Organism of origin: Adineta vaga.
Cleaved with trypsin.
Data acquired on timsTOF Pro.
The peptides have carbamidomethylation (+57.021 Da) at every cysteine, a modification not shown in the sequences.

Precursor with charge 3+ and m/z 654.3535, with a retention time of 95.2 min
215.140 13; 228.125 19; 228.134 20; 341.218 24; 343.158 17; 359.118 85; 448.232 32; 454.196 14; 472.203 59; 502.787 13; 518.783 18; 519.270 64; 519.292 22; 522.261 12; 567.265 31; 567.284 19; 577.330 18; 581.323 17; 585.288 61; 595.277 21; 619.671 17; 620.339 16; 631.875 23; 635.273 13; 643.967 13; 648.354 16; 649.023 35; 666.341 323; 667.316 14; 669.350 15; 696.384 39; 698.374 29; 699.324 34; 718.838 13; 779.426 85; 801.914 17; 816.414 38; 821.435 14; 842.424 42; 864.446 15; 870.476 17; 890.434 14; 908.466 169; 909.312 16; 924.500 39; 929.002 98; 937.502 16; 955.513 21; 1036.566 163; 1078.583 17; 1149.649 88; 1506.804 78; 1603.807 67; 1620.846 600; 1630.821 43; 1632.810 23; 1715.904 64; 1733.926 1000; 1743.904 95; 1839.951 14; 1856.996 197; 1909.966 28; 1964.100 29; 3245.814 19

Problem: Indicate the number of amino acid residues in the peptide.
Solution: Peptide length = 16 residues.

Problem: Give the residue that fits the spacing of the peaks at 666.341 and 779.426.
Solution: With a residue mass of 113.084, leucine or isoleucine (L/I) matches the gap of 113.085.

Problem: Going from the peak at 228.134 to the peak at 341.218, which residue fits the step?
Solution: Spacing 113.084 -> leucine or isoleucine (L/I), residue mass 113.084.

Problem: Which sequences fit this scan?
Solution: NLINDEILKELFALCR
Chance of being right: 99%

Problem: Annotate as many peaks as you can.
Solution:
m/z 448.232: y3 +LCR
m/z 519.270: y4 +A
m/z 666.341: y5 +F
m/z 779.426: y6 +L
m/z 908.466: y7 +E
m/z 1036.566: y8 +K
m/z 518.783: y8²⁺
m/z 1149.649: y9 +L
m/z 631.875: y10²⁺ +I
m/z 696.384: y11²⁺ +E
m/z 1506.804: y12 +D
m/z 1620.846: y13 +N
m/z 1733.926: y14 +I
m/z 228.134: b2 +NL
m/z 341.218: b3 +I
m/z 699.324: b6 +NDE
m/z 648.354: b11²⁺
m/z 1603.807: y13-NH3
m/z 801.914: y13-H2O²⁺
m/z 1715.904: y14-H2O
m/z 343.158: IND internal
m/z 359.118: NDE internal
m/z 472.203: INDE internal

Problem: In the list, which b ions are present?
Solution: b2, b3, b6 and b11.

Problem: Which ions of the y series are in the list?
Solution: y3, y4, y5, y6, y7, y8, y9, y10, y11, y12, y13 and y14.

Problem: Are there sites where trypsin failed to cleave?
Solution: 1 altogether: after K9.